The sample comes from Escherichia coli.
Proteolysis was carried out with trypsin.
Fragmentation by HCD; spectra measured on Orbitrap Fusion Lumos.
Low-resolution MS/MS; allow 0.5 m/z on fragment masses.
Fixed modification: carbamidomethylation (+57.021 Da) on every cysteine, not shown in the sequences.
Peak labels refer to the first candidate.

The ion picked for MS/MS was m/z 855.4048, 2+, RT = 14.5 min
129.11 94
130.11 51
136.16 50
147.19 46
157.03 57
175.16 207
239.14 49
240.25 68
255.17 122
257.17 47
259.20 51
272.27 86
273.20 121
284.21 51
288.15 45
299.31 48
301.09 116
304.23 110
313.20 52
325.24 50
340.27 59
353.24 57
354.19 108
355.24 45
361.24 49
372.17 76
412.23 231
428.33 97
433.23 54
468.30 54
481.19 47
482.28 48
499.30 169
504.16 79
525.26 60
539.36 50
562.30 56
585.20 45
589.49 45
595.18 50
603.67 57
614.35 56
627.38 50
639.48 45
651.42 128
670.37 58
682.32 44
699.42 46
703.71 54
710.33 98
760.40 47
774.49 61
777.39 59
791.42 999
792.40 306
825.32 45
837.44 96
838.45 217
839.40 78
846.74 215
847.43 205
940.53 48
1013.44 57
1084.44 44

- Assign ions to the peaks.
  [(129.11, "a(1)"), (175.16, "y(1)"), (304.23, "y(2) or b(2)"), (504.16, "y(4)"), (562.30, "b(4)"), (682.32, "b(5)-NH3"), (699.42, "b(5)"), (777.39, "y(12)^2"), (846.74, "precursor-H2O^2"), (940.53, "b(7)")]

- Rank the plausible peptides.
    RFEEHLQHEAEER [99%]